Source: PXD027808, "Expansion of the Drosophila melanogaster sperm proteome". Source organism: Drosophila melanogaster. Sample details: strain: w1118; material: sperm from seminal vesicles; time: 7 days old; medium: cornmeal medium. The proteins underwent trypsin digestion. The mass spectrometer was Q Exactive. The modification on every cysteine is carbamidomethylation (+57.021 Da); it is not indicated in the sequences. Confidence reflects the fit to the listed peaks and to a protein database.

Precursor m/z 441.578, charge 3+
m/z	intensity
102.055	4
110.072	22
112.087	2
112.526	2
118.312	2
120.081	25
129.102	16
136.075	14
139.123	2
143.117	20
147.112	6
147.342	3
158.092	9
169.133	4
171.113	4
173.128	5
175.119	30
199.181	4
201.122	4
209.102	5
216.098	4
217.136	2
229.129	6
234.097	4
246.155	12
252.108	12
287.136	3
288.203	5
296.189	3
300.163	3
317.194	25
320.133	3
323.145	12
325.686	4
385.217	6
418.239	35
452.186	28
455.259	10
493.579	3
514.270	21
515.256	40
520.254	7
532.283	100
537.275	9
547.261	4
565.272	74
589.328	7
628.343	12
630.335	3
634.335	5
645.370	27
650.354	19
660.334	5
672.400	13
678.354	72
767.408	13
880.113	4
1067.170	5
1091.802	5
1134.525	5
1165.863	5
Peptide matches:
1. GGHAELLINTAAR - firm
Mods: none | Formula: C56H95N19O18 | Calculated monoisotopic mass: 1321.7102 Da | Cleavages seen: 10 of 12 | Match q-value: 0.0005 | Stretches of unproven order: G1-H3
Peak labels:
102.055	4	immonium E
110.072	22	immonium H
112.087	2	immonium R-17
112.526	2	?
118.312	2	?
120.081	25	?
129.102	16	?
136.075	14	?
139.123	2	?
143.117	20	?
147.112	6	?
147.342	3	?
158.092	9	y1-17
169.133	4	?
171.113	4	?
173.128	5	?
175.119	30	y1
199.181	4	?
201.122	4	?
209.102	5	int. HA
216.098	4	int. NT
217.136	2	?
229.129	6	y2-17
234.097	4	b3-18
246.155	12	y2
252.108	12	b3
287.136	3	int. NTA
288.203	5	?
296.189	3	?
300.163	3	y3-17
317.194	25	y3
320.133	3	?
323.145	12	b4
325.686	4	?
385.217	6	?
418.239	35	y4
452.186	28	b5
455.259	10	?
493.579	3	?
514.270	21	y5-18
515.256	40	y5-17
520.254	7	?
532.283	100	y5
537.275	9	a6
547.261	4	b6-18
565.272	74	b6
589.328	7	?
628.343	12	y6-17
630.335	3	?
634.335	5	?
645.370	27	y6
650.354	19	?
660.334	5	?
672.400	13	?
678.354	72	b7
767.408	13	?
880.113	4	?
1067.170	5	?
1091.802	5	?
1134.525	5	?
1165.863	5	?